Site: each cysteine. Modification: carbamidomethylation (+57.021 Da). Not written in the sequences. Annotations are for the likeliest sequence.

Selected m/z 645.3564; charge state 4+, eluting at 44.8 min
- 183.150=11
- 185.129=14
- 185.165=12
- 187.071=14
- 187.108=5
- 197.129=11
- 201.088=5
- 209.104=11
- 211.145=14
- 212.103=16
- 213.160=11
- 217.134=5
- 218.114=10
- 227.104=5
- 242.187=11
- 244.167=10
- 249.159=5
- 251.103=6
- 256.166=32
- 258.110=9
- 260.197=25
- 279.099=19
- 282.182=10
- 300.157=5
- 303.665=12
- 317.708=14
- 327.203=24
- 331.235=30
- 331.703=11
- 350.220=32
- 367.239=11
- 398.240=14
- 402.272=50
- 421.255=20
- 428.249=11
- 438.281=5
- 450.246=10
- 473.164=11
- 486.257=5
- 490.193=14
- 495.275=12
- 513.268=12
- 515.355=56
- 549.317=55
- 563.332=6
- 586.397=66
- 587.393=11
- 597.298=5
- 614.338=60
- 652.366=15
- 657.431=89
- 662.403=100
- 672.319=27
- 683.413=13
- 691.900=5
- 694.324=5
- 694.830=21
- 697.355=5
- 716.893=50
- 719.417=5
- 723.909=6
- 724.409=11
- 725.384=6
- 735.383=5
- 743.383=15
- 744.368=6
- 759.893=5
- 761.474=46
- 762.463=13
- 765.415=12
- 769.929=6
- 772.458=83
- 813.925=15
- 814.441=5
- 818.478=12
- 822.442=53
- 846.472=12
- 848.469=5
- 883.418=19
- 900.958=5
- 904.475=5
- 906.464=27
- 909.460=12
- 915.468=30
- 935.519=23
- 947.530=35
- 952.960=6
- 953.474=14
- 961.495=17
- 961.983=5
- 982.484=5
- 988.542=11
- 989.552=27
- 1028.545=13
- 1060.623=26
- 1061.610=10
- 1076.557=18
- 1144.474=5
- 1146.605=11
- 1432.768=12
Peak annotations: 260.197 is y2; 331.235 is y3; 402.272 is y4; 515.355 is y5; 586.397 is y6; 657.431 is y7; 772.458 is y8; 935.519 is y9; 1146.605 is y11; 759.893 is y14 2+; 909.460 is y17 2+; 213.160 is b2; 350.220 is b3; 421.255 is b4; 549.317 is b5; 662.403 is b6; 331.703 is b6 2+; 761.474 is b7; 818.478 is b8; 947.530 is b9; 1060.623 is b10; 652.366 is b12 2+; 1432.768 is b13; 716.893 is b13 2+; 765.415 is b14 2+; 822.442 is b15 2+; 961.495 is b17 2+; 242.187 is y2-H2O; 900.958 is y17-NH3 2+; 813.925 is b15-NH3 2+; 952.960 is b17-NH3 2+; 185.165 is a2; 185.129 is int AL; 187.071 is int GE; 209.104 is int HA; 212.103 is int PN; 227.104 is int EP; 251.103 is int YD-CO; 256.166 is int AAL; 258.110 is int DAA; 279.099 is int YD; 300.157 is int GEI; 327.203 is int AALA; 398.240 is int QLVG; 428.249 is int GEIK; 450.246 is int IHAQ; 486.257 is int EIKD; 490.193 is int PNYD
Assignment: VIHAQLVGEIKDEPNYDAALAALK (confident, 99%)
Mods: none | Elemental formula: C116H188N30O36 | Calculated monoisotopic mass: 2577.3803 Da | Matched intensity: 67% | Backbone bonds with an ion: 20 of 23 | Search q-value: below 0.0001 | From protein: Thiol peroxidase (tpx, A0A108EYB4) | Neutral mass: 2577.396 Da | Order taken from the database: V1-I2, K11-D12, L23-K24

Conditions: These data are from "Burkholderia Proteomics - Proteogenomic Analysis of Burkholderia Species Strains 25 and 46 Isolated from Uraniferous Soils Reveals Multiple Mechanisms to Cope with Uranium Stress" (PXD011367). The sample material stems from Burkholderia sp. H5.7(2011). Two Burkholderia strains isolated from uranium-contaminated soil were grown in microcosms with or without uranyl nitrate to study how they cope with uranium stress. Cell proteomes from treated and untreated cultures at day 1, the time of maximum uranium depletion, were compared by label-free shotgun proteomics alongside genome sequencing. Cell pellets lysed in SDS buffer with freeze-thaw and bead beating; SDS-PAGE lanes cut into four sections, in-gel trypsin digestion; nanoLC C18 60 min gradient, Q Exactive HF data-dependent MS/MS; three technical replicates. The sample: strain: SRS-46; genome: SAMN08567954; material: cells; treatment: untreated (no uranium); dose: 0 µM uranium; time: 1 day; medium: 4 M medium with 0.04% yeast extract. enzyme=trypsin.